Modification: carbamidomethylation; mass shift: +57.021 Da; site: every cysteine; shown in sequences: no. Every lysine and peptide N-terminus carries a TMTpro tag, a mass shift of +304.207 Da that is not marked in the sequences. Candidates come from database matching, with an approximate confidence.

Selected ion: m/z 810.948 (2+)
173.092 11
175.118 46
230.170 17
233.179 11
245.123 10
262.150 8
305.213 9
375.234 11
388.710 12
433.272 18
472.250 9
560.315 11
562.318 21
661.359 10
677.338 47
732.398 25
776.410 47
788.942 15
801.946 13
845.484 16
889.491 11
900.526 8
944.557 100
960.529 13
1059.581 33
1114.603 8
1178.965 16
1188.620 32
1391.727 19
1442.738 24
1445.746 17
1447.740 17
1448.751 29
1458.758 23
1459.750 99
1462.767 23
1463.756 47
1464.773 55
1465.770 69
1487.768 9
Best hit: QEDVIATANLSR
Certainty: near certain
Mods: only the fixed ones; Monoisotopic mass: 1619.8803 Da; Bonds covered: 10 of 11; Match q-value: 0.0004; Measured neutral mass: 1619.881 Da
Fragment ions:
173.092 11 internal-AT
175.118 46 y1
230.170 17 ?
233.179 11 ?
245.123 10 y2-NH3
262.150 8 y2
305.213 9 whole tag
375.234 11 y3
388.710 12 ?
433.272 18 b1
472.250 9 y4-NH3
560.315 11 y5
562.318 21 b2
661.359 10 y6
677.338 47 b3
732.398 25 y7
776.410 47 b4
788.942 15 ?
801.946 13 precursor-H2O++
845.484 16 y8
889.491 11 b5
900.526 8 ?
944.557 100 y9
960.529 13 b6
1059.581 33 y10
1114.603 8 b8-H2O
1178.965 16 ?
1188.620 32 y11
1391.727 19 ?
1442.738 24 ?
1445.746 17 ?
1447.740 17 ?
1448.751 29 ?
1458.758 23 ?
1459.750 99 ?
1462.767 23 ?
1463.756 47 ?
1464.773 55 ?
1465.770 69 ?
1487.768 9 ?

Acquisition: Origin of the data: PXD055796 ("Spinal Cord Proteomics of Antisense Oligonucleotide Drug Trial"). Species of origin: Homo sapiens. The peptides result from digestion with trypsin. Instrument: Orbitrap Astral, HCD.